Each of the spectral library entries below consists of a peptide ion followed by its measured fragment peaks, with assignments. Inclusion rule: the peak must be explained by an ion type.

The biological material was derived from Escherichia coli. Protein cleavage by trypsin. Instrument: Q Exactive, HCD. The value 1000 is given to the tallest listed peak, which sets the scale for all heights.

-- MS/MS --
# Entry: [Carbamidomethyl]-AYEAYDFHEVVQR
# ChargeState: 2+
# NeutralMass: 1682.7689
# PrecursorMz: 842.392
# m/z	rel. int.	annotation
136.08	449	immonium Y
173.09	20	internal-EA-CO
175.12	150	y1
201.09	34	internal-EA
264.13	1000	a2
267.11	19	internal-HE
279.10	23	internal-YD
285.13	31	internal-FH
286.15	23	y2-NH3
292.13	308	b2
303.18	74	y2
350.13	20	internal-AYD
364.15	56	internal-YEA
366.18	20	internal-HEV
384.21	50	y6²⁺
385.22	18	y3-NH3
402.25	107	y3
414.18	34	internal-FHE
421.17	268	b3
457.74	32	y7²⁺
465.25	19	internal-HEVV
479.18	20	internal-EAYD
492.21	137	b4
501.31	134	y4
513.24	19	internal-FHEV
529.20	35	internal-DFHE
596.79	37	y9²⁺
630.36	154	y5
632.30	47	y10²⁺
687.83	19	y11-H2O²⁺
688.33	19	y11-H2O²⁺ iso1
696.83	30	y11²⁺
697.33	32	y11²⁺ iso1
767.42	199	y6
770.30	31	b6
778.36	31	y12²⁺
914.48	275	y7
1012.49	21	y8-NH3
1029.51	225	y8
1054.43	18	b8
1183.47	23	b9
1192.57	216	y9
1263.61	248	y10
1374.65	46	y11-H2O
1375.62	35	y11-NH3
1392.65	238	y11
1555.72	45	y12
Reliability: 85%

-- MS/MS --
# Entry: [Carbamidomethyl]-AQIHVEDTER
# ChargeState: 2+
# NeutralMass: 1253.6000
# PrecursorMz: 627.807
# m/z	rel. int.	annotation
101.07	801	a1
102.06	33	immonium E
110.07	453	immonium H
112.09	27	immonium R-NH3
129.07	22	b1
158.09	41	y1-NH3
175.12	310	y1
209.14	99	internal-HV-CO
223.16	46	internal-IH-CO
229.13	99	a2
237.13	105	internal-HV
251.15	144	internal-IH
257.12	1000	b2
287.13	21	y2-NH3
304.16	31	y2
350.22	33	internal-IHV
370.21	132	b3
405.21	395	y3
443.21	409	y7²⁺
479.27	47	a4
481.20	37	internal-HVED
499.75	70	y8²⁺
503.21	25	y4-NH3
507.27	114	b4
520.24	140	y4
554.77	81	y9-H2O²⁺
555.27	110	y9-NH3²⁺
606.33	47	b5
631.27	38	y5-H2O
649.28	332	y5
748.35	564	y6
868.37	34	y7-NH3
885.40	739	y7
998.49	380	y8
1109.52	29	y9-NH3
Reliability: 90%